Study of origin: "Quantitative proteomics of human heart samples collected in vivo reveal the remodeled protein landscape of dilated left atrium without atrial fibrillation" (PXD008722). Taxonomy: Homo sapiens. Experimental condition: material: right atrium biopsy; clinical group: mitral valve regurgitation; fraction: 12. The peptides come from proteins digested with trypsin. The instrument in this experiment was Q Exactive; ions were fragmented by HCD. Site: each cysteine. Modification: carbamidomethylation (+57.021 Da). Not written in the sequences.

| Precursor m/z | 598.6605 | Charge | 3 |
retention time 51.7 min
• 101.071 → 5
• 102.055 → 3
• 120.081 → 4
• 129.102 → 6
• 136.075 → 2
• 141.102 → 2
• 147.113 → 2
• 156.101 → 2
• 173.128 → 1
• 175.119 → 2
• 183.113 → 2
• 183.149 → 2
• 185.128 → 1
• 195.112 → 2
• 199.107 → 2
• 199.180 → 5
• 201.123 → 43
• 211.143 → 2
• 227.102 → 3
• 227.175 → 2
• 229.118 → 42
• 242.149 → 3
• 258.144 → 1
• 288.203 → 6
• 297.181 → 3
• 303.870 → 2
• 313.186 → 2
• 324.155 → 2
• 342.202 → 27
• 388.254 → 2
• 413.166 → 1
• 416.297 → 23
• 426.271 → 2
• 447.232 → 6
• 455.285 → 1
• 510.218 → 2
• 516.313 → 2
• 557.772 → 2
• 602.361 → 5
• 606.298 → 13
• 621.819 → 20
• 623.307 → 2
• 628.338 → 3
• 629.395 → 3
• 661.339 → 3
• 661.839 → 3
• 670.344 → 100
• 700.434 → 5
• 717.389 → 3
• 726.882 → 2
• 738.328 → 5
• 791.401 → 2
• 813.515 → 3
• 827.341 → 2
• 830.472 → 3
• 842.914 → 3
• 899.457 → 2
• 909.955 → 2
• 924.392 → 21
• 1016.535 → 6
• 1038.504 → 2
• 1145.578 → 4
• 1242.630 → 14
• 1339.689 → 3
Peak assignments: 670.344 [y12²⁺], 201.123 [a2], 229.118 [b2], 342.202 [b3], 416.297 [y3], 621.819 [y11²⁺], 1242.630 [y11], 129.102 [y1-H2O], 1016.535 [y9], 602.361 [y5], 199.180 [int. IL-CO], 1145.578 [y10], 102.055 [immonium E], 661.839 [y12-NH3²⁺], 717.389 [y6], 830.472 [y7], 227.102 [int. PE], 661.339 [y12-H2O²⁺], 1339.689 [y12], 510.218 [int. PPEGE], 183.149 [int. IP-CO], 726.882 [y13²⁺], 324.155 [int. PPE], 623.307 [int. PPEGEL], 147.113 [y1], 227.175 [int. IL], 211.143 [int. IP], 199.107 [int. PE-CO], 195.112 [int. PP], 413.166 [int. PEGE], 455.285 [b4]
Assignment: DILIPPEGELDADLRK
Chance of being right: 0.99
PTMs: none; Formula: C79H132N20O27; Monoisotopic mass: 1792.9571 Da; Explained intensity: 75%; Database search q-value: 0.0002; Neutral mass: 1792.960 Da; Order not shown by the fragments: D1-I2, G8-E9, A12-D13, L14-R15